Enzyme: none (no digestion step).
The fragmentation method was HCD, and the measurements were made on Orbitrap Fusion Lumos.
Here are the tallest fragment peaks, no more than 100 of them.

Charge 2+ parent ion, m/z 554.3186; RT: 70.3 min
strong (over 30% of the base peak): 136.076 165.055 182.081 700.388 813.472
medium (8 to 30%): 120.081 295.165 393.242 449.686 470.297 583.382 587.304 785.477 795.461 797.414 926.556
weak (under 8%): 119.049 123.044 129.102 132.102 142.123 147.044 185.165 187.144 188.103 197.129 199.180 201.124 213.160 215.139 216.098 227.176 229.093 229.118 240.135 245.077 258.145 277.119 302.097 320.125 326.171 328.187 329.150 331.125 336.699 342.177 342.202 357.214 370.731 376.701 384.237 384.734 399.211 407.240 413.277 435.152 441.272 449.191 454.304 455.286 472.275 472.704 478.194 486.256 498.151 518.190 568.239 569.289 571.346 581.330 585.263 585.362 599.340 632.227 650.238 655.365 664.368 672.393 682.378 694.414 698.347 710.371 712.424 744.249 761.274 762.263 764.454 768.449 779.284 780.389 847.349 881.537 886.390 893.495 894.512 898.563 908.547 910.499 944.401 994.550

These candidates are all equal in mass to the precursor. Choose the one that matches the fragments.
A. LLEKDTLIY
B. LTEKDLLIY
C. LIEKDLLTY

B. The b and y ion matches total 9 for A, 12 for B and 6 for C.

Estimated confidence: 0.99
Identified fragments:
813.472,b7+
182.081,y1+
136.076,imm(Y)
700.388,b6+
926.556,b8+
295.165,y2+
795.461,b7-H2O+
785.477,a7+
470.297,int(KDLL)
587.304,b5+
342.202,int(DLL)
682.378,b6-H2O+
187.144,a2+
893.495,y7+
215.139,b2+
898.563,a8+
908.547,b8-H2O+
569.289,b5-H2O+
672.393,a6+
455.286,int(DLLI)
472.275,b4+
227.176,int(LL)
326.171,b3-H2O+
197.129,b2-H2O+
229.118,int(DL)
994.550,y8+
240.135,int(EK-H2O)
201.124,int(DL-CO)
357.214,int(KDL)
486.256,int(EKDL)
199.180,int(LL-CO)
258.145,int(EK)
407.240,b7++
764.454,y6+